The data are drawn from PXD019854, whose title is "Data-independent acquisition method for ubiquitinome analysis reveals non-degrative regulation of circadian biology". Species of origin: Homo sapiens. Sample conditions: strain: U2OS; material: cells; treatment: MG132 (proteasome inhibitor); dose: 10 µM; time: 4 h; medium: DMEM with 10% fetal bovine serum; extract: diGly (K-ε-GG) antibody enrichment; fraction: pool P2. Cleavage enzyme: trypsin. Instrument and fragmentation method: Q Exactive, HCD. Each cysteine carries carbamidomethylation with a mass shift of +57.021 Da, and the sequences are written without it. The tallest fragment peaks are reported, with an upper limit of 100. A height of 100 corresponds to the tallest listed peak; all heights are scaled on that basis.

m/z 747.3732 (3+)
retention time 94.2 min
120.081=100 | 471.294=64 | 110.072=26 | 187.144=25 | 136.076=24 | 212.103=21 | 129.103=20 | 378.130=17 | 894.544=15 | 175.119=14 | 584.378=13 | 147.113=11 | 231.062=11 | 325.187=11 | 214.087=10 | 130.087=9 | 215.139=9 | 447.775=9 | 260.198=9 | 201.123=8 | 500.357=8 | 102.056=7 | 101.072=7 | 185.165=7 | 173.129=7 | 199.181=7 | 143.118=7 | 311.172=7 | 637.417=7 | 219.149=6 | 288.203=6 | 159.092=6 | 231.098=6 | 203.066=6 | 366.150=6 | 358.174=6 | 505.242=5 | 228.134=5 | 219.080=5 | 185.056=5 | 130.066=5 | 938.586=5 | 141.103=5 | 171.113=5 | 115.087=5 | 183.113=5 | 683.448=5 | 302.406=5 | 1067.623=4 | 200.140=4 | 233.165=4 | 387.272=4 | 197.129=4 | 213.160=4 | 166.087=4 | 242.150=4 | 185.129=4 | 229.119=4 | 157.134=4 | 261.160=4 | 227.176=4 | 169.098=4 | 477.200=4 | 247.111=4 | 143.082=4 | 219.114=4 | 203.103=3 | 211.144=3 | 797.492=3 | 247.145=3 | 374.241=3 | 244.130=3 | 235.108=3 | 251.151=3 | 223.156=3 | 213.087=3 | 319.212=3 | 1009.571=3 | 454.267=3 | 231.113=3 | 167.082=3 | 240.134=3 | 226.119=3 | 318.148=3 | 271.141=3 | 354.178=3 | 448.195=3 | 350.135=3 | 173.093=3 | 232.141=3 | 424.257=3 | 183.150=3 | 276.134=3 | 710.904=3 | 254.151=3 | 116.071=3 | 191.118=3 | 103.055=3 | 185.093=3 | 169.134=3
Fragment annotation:
- 120.081: imm. F
- 129.103: y1-H2O
- 130.087: y1-NH3
- 147.113: y1
- 203.066: a2
- 231.062: b2
- 260.198: y2
- 311.172: int(PNV)
- 318.148: int(VM(+15.99)A)
- 325.187: int(IPN)
- 350.135: a3
- 366.150: int(M(+15.99)AF)
- 374.241: y3
- 378.130: b3
- 424.257: int(PNVI)
- 447.775: y8++
- 454.267: y4-NH3
- 471.294: y4
- 477.200: b4
- 505.242: int(FK(+114.04)D)
- 584.378: y5
- 683.448: y6
- 797.492: y7
- 894.544: y8
- 1009.571: y9
Best hit: DDFVM(+15.99)AFFK(+114.04)DPNVIPNLK
How sure: almost certain
Not ruled out: none close
Mods: oxidation on M5 and a diglycine remnant of ubiquitin on K9
Theoretical neutral mass: 2239.0983 Da
Precursor mass error: -0.3 ppm
Share of listed intensity explained: 45%
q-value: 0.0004
Observed mass: 2239.098 Da